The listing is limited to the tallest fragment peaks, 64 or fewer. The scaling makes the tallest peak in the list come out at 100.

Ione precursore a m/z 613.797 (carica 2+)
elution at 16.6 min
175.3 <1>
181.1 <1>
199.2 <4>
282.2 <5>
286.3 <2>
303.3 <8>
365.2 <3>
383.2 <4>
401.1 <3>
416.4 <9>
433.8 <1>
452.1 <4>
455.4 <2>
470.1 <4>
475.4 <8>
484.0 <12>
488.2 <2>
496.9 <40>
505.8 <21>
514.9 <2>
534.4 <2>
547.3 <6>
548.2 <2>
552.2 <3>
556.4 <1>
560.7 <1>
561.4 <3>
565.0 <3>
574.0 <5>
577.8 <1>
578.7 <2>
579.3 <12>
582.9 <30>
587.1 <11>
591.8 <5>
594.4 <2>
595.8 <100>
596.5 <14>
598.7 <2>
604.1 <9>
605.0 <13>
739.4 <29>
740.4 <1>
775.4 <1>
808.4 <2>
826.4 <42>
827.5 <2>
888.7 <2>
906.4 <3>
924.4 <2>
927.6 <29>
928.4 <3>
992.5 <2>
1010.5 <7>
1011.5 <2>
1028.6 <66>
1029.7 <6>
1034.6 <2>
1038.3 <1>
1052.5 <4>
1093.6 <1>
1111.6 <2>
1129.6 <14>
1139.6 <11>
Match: PTTTSC[Carbamidomethyl]YLQR
Certainty: 0.99
Mods: carbamidomethylation on C6
Molecular formula: C51H83N15O18S
Monoisotopic mass: 1225.5761 Da
Bonds covered: 9 of 9
From protein: Metabotropic glutamate receptor 1 (Grm1, P97772)
Species: Mus musculus
Observed mass: 1225.579 Da
Residues whose order the peaks leave open: none
Peak assignments: {"y8": 1028.6, "y6": 826.4, "y5": 739.4, "y7": 927.6, "y8-H2O 2+": 505.8, "y9": 1129.6, "precursor-H2O 2+": 605.0, "y4": 579.3, "y3": 416.4, "y2": 303.3, "y8-H2O": 1010.5, "y8 isotope": 1029.7, "b3-H2O": 282.2, "b9": 1052.5, "b2": 199.2, "b4-H2O": 383.2, "y4-H2O": 561.4, "y7 isotope": 928.4, "b8-H2O": 906.4, "b5": 488.2, "y6 isotope": 827.5, "y8 2+": 514.9, "b8": 924.4, "b2-H2O": 181.1, "y5 isotope": 740.4}

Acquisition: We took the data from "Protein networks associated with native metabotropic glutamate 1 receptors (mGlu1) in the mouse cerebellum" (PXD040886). This sample is of Mus musculus origin. Experimental condition: material: cerebellum; genotype: wild type; treatment: immunoprecipitation with anti-mGlu1α antibody. Proteolytic enzyme: trypsin. MS/MS on LTQ Orbitrap, fragmentation by CID. MS2 resolution: low (0.5 m/z tolerance).